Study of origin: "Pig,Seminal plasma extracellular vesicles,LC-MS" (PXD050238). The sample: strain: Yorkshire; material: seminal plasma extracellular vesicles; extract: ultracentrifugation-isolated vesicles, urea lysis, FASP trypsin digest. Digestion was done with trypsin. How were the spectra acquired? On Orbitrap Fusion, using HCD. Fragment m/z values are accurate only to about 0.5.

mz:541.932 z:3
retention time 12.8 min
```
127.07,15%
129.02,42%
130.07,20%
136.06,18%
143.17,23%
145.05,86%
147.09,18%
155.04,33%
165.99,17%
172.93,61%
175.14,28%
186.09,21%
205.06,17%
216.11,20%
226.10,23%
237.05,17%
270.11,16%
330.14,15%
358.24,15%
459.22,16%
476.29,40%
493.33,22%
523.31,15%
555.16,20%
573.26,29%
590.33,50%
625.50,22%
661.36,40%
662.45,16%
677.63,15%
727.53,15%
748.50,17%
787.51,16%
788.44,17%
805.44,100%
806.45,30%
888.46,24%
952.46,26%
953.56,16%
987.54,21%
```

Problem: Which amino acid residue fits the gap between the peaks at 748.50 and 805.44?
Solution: The spacing of 56.94 matches glycine (G), whose residue mass is 57.02.

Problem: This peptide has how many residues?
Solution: The peptide has 16 residues.

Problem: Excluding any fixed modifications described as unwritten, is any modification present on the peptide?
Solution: Yep: oxidation on M8.

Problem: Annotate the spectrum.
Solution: 805.44 is y8, 145.05 is a2, 590.33 is y5, 476.29 is y4, 661.36 is y6, 155.04 is b2-H2O, 806.45 is y8 isotope, 573.26 is b6, 175.14 is y1, 952.46 is y9, 226.10 is b3-H2O, 216.11 is a3, 788.44 is y8-NH3, 748.50 is y7, 662.45 is y6 isotope, 953.56 is y9 isotope, 270.11 is y2-H2O, 459.22 is y4-NH3, 358.24 is b4, 330.14 is a4

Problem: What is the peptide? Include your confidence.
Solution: ATANSQVM[Oxidation]GSANSTLR (prob. 99%)